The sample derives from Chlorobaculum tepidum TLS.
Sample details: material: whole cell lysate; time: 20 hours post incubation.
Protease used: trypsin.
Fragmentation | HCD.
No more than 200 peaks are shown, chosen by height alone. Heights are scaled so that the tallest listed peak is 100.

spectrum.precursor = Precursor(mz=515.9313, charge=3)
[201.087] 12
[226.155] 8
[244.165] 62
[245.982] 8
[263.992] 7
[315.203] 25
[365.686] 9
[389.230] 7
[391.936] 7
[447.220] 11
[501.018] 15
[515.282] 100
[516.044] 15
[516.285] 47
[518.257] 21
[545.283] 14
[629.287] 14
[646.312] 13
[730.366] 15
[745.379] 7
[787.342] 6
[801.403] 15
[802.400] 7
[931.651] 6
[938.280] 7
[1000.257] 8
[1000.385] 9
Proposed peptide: RM(ox)IQQGAVQAGNEK
P(correct): 90%
Modifications: oxidation on M2; Molecular formula: C62H108N22O22S; Theoretical neutral mass: 1544.7729 Da; Precursor mass error: -0.6 ppm; Explained intensity: 28%; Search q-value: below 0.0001; Species: Chlorobaculum tepidum
Marked peaks: 365.686 -> b6 2+ | 389.230 -> a3 | 447.220 -> y4 | 518.257 -> y5 | 545.283 -> b4 | 629.287 -> y6-NH3 | 646.312 -> y6 | 730.366 -> b6 | 745.379 -> y7 | 801.403 -> b7 | 802.400 -> b7 isotope